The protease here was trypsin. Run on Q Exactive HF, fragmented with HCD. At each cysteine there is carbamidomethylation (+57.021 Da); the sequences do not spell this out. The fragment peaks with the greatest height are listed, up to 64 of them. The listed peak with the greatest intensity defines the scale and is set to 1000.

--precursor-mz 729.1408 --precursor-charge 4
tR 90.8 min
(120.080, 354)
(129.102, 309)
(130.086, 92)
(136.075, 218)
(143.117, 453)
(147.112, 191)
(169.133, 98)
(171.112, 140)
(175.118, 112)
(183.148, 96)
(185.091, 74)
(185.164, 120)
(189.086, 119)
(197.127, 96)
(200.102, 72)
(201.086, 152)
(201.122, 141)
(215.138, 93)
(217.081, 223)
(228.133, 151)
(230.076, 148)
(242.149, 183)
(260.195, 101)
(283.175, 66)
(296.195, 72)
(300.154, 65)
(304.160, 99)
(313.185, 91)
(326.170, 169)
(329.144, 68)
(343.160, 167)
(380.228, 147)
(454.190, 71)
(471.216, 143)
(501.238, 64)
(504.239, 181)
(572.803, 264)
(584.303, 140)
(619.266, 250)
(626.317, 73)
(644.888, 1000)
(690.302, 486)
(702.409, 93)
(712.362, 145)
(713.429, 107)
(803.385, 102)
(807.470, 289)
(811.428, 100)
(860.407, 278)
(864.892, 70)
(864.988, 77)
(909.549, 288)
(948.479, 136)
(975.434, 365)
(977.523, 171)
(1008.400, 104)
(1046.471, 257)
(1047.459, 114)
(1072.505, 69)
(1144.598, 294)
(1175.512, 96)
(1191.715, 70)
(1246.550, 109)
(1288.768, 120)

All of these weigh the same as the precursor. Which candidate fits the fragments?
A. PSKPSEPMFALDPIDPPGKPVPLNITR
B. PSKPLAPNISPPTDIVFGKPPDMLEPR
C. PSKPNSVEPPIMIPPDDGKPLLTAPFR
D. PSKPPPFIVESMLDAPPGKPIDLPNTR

PSKPSEPMFALDPIDPPGKPVPLNITR, listed as A. Compare the matched b and y ions: 14 for A, 3 for B, 3 for C and 3 for D.

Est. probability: 99%
Ion assignments: y_12++ at 644.888; Imm-F at 120.080; y_15++ at 807.470; y_8 at 909.549; int LDP at 326.170; int PPGK at 380.228; y_12 at 1288.768; y_1 at 175.118; y_6 at 713.429; y_13++ at 702.409; b_3 at 313.185; y_16++ at 864.988; b_2 at 185.091; b_6 at 626.317; y_11 at 1191.715; b_10 at 1072.505; int PGK at 283.175; int ALD at 300.154; b_9++ at 501.238